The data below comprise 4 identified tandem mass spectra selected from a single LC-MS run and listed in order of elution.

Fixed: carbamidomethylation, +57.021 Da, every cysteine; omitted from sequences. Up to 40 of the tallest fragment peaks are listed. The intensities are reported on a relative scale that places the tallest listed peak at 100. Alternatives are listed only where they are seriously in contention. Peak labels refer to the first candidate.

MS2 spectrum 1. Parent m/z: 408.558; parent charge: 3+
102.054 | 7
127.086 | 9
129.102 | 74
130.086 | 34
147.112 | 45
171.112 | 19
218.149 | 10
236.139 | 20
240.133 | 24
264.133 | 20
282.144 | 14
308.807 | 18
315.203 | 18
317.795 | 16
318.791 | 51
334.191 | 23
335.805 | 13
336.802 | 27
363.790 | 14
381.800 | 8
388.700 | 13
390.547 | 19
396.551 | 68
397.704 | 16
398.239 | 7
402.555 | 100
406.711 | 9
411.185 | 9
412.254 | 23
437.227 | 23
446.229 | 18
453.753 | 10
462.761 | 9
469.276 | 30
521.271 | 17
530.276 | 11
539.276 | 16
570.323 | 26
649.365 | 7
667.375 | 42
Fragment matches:
- y1 +K, 147.11
- y2 +A, 218.15
- y3 +P, 315.20
- y4 +P, 412.25
- y5 +G, 469.28
- y6 +T, 570.32
- y7 +P, 667.38
- y7(2+), 334.19
- y8(2+) +K, 398.24
- y9(2+) +E, 462.76
- b7(2+), 406.71
- b10(2+) +PPA, 539.28
- y1-H2O, 129.10
- y1-NH3, 130.09
- y7-H2O, 649.37
- y9-H2O(2+), 453.75
- b2-H2O, 282.14
- b3-H2O, 411.19
- b7-H2O(2+), 397.70
- b8-H2O(2+), 446.23
- b10-H2O(2+), 530.28
- prec-H2O(3+), 402.56
- int(PTGPPA), 521.27
- imm(E), 102.05
Best candidate: (+42.01)-EKEKPTGPPAK
Conf.: secure, 99%
Alternatives: none in contention
Mods: acetylation on the N-terminus
Protein: Allograft inflammatory factor 1 (AIF1, P55008)
Position in protein: 130-140
Taxon: Homo sapiens

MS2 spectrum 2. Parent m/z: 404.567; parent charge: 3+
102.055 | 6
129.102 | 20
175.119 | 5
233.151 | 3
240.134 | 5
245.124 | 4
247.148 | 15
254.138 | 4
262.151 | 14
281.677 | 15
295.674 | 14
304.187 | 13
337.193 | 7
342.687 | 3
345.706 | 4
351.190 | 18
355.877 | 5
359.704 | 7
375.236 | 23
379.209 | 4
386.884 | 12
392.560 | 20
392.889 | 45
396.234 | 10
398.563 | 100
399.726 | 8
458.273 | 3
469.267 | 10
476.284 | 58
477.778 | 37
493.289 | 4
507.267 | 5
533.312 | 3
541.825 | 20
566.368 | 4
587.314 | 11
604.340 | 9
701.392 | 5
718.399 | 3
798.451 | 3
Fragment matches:
- y1 +R, 175.12
- y2 +S, 262.15
- y3 +L, 375.24
- y4 +T, 476.28
- y5 +Q, 604.34
- y6 +P, 701.39
- y7 +P, 798.45
- y7(2+), 399.73
- y8(2+) +R, 477.78
- y9(2+) +K, 541.83
- y2-NH3, 245.12
- y4-H2O, 458.27
- y5-NH3, 587.31
- y6-NH3(2+), 342.69
- y8-NH3(2+), 469.27
- y9-NH3(2+), 533.31
- b2-H2O, 240.13
- b3-H2O, 396.23
- b4-H2O, 493.29
- b4-H2O(2+), 247.15
- b5-H2O(2+), 295.67
- b6-H2O, 718.40
- b6-H2O(2+), 359.70
- a1, 102.06
- prec-H2O(3+), 398.56
Best candidate: EKRPPQTLSR
Conf.: secure, 99%
Alternatives: none in contention
Mods: none
Protein: Anterior gradient protein 3 (AGR3, Q8TD06)
Position in protein: 27-36
Taxon: Homo sapiens

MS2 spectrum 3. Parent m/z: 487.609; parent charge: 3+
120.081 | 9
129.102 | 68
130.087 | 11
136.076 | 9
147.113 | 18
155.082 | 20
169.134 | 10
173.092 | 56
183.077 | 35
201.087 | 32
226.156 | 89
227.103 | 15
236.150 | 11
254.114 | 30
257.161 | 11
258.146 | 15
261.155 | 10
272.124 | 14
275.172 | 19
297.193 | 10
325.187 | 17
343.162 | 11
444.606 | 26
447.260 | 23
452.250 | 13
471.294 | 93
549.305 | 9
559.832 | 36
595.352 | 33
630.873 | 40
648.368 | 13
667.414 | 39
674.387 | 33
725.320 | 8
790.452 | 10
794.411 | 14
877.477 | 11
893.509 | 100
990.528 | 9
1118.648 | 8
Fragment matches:
- y1 +K, 147.11
- y2 +Q, 275.17
- y4 +PV, 471.29
- y4(2+), 236.15
- y6 +PV, 667.41
- y8 +PE, 893.51
- y8(2+), 447.26
- y10(2+) +PK, 559.83
- y11(2+) +A, 595.35
- y12(2+) +A, 630.87
- y13(2+) +S, 674.39
- b2 +(+42.01)-AS, 201.09
- b3 +A, 272.12
- b4 +A, 343.16
- b8, 794.41
- b10 +PV, 990.53
- y1-H2O, 129.10
- y1-NH3, 130.09
- y2-H2O, 257.16
- y2-NH3, 258.15
- b2-H2O, 183.08
- b3-H2O, 254.11
- a2, 173.09
- int(PK), 226.16
- int(PE), 227.10
- int(APK), 297.19
- int(PVQ), 325.19
- int(PKPE), 452.25
- int(PKPEP), 549.31
Best candidate: (+42.01)-ASAAPKPEPVPVQK
Conf.: secure, 99%
Alternatives: none in contention
Mods: acetylation on the N-terminus
Protein: PDZ and LIM domain protein 5 (PDLIM5, Q96HC4)
Position in protein: 84-97
Taxon: Homo sapiens

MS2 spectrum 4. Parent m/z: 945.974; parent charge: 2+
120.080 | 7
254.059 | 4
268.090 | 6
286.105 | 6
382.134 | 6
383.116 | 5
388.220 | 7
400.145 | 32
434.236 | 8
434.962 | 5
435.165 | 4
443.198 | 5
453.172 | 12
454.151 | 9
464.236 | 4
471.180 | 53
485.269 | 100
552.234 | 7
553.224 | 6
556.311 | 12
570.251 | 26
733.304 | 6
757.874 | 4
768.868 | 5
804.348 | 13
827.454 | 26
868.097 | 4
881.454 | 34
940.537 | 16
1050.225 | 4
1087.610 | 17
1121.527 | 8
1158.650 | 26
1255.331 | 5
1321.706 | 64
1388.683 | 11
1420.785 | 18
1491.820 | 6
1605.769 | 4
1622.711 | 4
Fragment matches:
- y4, 388.22
- y5 +P, 485.27
- y6 +A, 556.31
- y9 +GLT, 827.45
- y10 +L, 940.54
- y11 +F, 1087.61
- y12 +A, 1158.65
- y13 +Y, 1321.71
- y14 +V, 1420.79
- y15 +A, 1491.82
- b2 +(+42.01)-EN, 286.11
- b3 +N, 400.15
- b4 +A, 471.18
- b5 +V, 570.25
- b6 +Y, 733.30
- b7 +A, 804.35
- b10 +FLG, 1121.53
- b2-H2O, 268.09
- b3-H2O, 382.13
- b3-NH3, 383.12
- b4-H2O, 453.17
- b4-NH3, 454.15
- b5-H2O, 552.23
- b5-NH3, 553.22
- b13-H2O, 1388.68
- imm(F), 120.08
Best candidate: (+42.01)-ENNAVYAFLGLTAPPGSK
Conf.: secure, 99%
Alternatives: none in contention
Mods: acetylation on the N-terminus
Protein: Adapter SH3BGRL (SH3BGRL, O75368)
Position in protein: 87-104
Taxon: Homo sapiens

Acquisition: The sample was sourced from Homo sapiens. Protease for the digest: trypsin. These are HCD spectra.